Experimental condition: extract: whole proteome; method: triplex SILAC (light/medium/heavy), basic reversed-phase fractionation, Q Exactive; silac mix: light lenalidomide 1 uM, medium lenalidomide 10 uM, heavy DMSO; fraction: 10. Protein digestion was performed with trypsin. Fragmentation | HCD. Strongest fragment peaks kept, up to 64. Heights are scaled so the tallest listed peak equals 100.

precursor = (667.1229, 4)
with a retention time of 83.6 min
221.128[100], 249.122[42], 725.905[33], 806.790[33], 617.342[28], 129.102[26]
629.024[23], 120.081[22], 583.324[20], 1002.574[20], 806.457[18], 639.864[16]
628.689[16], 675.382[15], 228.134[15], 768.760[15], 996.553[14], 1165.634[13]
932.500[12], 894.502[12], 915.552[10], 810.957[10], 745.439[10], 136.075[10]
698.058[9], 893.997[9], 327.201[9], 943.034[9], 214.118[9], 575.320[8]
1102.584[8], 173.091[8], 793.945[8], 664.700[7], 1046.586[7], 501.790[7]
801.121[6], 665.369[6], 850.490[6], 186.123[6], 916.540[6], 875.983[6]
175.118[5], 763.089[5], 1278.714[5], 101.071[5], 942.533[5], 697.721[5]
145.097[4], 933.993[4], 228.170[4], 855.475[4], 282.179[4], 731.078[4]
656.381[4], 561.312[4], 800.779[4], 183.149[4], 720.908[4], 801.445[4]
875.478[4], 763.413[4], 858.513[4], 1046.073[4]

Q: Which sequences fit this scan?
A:
- TFINVVKNEGITALYSGLKPTMIR (0.99)

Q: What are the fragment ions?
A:
- immonium F, 120.081
- immonium Y, 136.075
- internal TA-CO, 145.097
- internal TA, 173.091
- y1, 175.118
- internal NV-CO, 186.123
- internal NV, 214.118
- a2, 221.128
- internal IN, 228.134
- internal VK, 228.170
- b2, 249.122
- internal INV, 327.201
- y9^2, 501.790
- b5, 575.320
- y10^2, 583.324
- y5, 617.342
- y11^2, 639.864
- b6-H2O, 656.381
- y18^3, 664.700
- y12^2, 675.382
- y19^3, 697.721
- y19^3+i, 698.058
- y13^2, 725.905
- y6, 745.439
- y21^3, 768.760
- y22^3, 806.457
- y22^3+i, 806.790
- y15^2, 810.957
- y23^3, 855.475
- y7, 858.513
- y16^2, 875.478
- y16^2+i, 875.983
- y8, 915.552
- y17^2, 932.500
- y18^2, 996.553
- y9, 1002.574
- y19^2, 1046.073
- b10, 1102.584
- y10, 1165.634
- y11, 1278.714